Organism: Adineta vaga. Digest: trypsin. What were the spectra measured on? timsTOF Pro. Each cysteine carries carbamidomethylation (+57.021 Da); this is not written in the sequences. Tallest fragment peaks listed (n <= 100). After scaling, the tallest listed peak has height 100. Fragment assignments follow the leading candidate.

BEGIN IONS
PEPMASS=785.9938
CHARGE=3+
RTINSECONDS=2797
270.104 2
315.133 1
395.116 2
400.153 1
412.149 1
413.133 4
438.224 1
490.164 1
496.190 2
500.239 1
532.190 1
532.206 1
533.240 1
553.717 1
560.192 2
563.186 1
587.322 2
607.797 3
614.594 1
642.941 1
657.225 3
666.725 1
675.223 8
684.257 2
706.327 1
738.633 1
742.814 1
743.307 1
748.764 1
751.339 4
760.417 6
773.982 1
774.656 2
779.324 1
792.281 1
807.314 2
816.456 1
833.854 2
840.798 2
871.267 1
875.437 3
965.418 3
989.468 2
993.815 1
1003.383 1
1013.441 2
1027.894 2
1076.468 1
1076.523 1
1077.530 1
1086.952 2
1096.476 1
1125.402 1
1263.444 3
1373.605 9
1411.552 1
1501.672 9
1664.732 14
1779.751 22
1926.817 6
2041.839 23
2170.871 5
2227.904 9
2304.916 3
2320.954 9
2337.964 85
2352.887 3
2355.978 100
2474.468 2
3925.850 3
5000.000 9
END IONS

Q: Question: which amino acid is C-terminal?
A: Arginine [R].

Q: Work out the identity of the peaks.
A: {"b(3)+": 315.133, "b(4)-H2O+": 412.149, "b(4)-NH3+": 413.133, "y(7)++": 438.224, "b(5)-NH3+": 560.192, "b(6)-NH3+": 675.223, "b(11)++": 684.257, "y(12)-NH3++": 742.814, "y(18)+++": 743.307, "y(12)++": 751.339, "y(6)+": 760.417, "b(14)-NH3++": 840.798, "y(7)+": 875.437, "y(8)+": 989.468, "y(9)+": 1076.523, "y(9)+ iso1": 1077.530, "b(9)-H2O+": 1125.402, "b(10)-NH3+": 1263.444, "y(11)+": 1373.605, "y(12)+": 1501.672, "y(13)+": 1664.732, "y(14)+": 1779.751, "y(15)+": 1926.817, "y(16)+": 2041.839, "y(17)+": 2170.871, "y(18)+": 2227.904, "precursor+": 2355.978}

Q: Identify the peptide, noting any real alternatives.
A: QGEDFDYQCHSNDTWGQIR (secure)